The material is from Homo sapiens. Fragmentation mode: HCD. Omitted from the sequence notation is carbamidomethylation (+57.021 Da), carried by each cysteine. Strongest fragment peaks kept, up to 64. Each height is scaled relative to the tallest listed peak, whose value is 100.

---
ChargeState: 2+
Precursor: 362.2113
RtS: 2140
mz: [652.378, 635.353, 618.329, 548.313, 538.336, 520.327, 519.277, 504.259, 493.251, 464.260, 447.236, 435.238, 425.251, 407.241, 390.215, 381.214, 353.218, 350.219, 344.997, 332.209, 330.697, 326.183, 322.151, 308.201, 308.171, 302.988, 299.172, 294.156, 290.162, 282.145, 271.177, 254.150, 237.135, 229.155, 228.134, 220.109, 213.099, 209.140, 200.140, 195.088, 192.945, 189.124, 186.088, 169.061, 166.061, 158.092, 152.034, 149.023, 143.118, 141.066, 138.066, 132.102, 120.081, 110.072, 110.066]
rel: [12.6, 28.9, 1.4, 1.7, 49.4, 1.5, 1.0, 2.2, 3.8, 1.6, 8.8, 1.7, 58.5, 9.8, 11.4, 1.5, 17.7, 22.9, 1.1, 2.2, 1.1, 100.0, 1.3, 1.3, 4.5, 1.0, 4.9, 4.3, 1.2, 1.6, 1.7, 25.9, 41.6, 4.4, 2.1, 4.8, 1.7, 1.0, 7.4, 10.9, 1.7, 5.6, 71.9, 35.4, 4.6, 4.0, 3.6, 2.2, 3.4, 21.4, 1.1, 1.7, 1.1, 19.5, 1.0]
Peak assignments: 132.102 = y_1 +L | 189.124 = y_2 +G | 326.183 = y_3 +H | 425.251 = y_4 +V | 538.336 = y_5 +I | 652.378 = y_6 +N | 186.088 = b_2 +AN | 299.172 = b_3 +I | 308.171 = y_3-18 | 407.241 = y_4-18 | 635.353 = y_6-17 | 169.061 = b_2-17 | 282.145 = b_3-17 | 381.214 = b_4-17 | 158.092 = a_2 | 271.177 = a_3 | 195.088 = internal-HG | 200.140 = internal-NI-28 | 209.140 = internal-VH-28 | 228.134 = internal-NI | 237.135 = internal-VH | 294.156 = internal-VHG | 350.219 = internal-IVH | 464.260 = internal-NIVH | 110.072 = imm(H)
ID: ANIVHGL
Assignment confidence: 99%
Formula: C32H54N10O9
Theoretical neutral mass: 722.4075 Da
Bonds covered: 6 of 6
Stretches of unproven order: none